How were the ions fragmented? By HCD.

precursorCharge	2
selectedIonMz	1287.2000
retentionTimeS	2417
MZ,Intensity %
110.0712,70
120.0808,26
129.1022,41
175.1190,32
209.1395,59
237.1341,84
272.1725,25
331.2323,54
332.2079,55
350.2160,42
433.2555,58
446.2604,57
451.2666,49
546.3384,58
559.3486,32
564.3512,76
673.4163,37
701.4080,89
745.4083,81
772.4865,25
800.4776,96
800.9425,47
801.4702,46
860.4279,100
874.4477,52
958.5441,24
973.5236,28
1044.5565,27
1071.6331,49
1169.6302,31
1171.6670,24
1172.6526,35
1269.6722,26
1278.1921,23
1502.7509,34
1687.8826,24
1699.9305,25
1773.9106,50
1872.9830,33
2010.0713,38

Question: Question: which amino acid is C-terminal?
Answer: Lysine (K).

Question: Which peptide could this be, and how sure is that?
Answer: HVITLHVSALTQTQAVEGEIDLAK
Probability: 0.99
Also possible: none

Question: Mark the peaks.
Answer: 110.07 is immonium H; 129.10 is y1-H2O; 209.14 is a2; 237.13 is b2; 331.23 is y3; 332.21 is b3-H2O; 350.22 is b3; 433.26 is b4-H2O; 446.26 is y4; 451.27 is b4; 546.34 is b5-H2O; 559.35 is y5; 564.35 is b5; 673.42 is a6; 701.41 is b6; 745.41 is y7; 772.49 is a7; 800.48 is b7; 800.94 is b15²⁺; 874.45 is y8; 958.54 is b9; 973.52 is y9; 1044.56 is y10; 1071.63 is b10; 1169.63 is b22-H2O²⁺; 1278.19 is parent-H2O²⁺; 1502.75 is y14; 1699.93 is b16; 1773.91 is y17; 1872.98 is y18; 2010.07 is y19

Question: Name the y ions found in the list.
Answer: y3, y4, y5, y7, y8, y9, y10, y14, y17, y18 and y19.

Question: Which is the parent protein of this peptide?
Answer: DNA replication licensing factor MCM5 (MCM5, P33992), residues 535 to 558.

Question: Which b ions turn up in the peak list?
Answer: b2, b3, b4, b5, b6, b7, b9, b10, b15 and b16.